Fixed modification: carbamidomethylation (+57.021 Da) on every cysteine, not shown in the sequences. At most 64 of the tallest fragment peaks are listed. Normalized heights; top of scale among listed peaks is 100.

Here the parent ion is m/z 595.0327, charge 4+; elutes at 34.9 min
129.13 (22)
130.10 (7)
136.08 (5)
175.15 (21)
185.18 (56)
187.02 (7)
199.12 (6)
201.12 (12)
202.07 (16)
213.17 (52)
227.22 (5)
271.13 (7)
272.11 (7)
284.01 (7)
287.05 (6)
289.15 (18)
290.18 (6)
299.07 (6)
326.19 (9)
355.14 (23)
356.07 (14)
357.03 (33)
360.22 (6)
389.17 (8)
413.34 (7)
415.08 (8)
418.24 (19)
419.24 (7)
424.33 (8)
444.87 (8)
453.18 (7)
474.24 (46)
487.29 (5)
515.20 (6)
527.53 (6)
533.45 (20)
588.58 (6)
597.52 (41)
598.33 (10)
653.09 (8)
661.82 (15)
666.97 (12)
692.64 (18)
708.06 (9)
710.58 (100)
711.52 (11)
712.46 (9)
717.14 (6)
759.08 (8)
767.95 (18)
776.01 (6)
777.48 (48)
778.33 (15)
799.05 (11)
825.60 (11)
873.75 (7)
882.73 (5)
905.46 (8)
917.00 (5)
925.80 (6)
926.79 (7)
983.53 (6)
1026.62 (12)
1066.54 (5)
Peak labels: 175.15 (y(1)), 418.24 (y(3)), 777.48 (y(6)), 389.17 (y(6)++), 905.46 (y(7)), 453.18 (y(7)++), 597.52 (y(10)++), 661.82 (y(11)++), 710.58 (y(12)++), 474.24 (y(12)+++), 767.95 (y(13)++), 825.60 (y(14)++), 1026.62 (y(18)++), 213.17 (b(2)), 326.19 (b(3)), 413.34 (b(4)), 272.11 (y(2)-H2O), 515.20 (y(4)-H2O), 759.08 (y(13)-H2O++), 917.00 (y(16)-H2O++), 185.18 (a(2)), 533.45 (y(8)++ or y(4)), 419.24 (y(3) isotope), 778.33 (y(6) isotope)
ID: IVLSNSNDDPEGACKPFDKDR 99%
Precursor mass error: +0.0 ppm | Explained intensity: 59% | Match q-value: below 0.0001 | Protein: 3-oxoacyl-[acyl-carrier-protein] synthase 2 (MSMEG_4328, A0R0B5) | Protein positions: 214-234 | Protein's organism: Mycolicibacterium smegmatis

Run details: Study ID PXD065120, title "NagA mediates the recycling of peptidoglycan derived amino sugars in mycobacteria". Sample organism: Mycolicibacterium smegmatis. Recorded for this sample: material: whole cells; medium: Middlebrook 7H9; time: mid-exponential phase (OD600 0.8); genotype: nagA deletion mutant. The peptides come from proteins digested with trypsin. MS instrument: Orbitrap Fusion. Expect fragment mass errors of up to 0.5 m/z.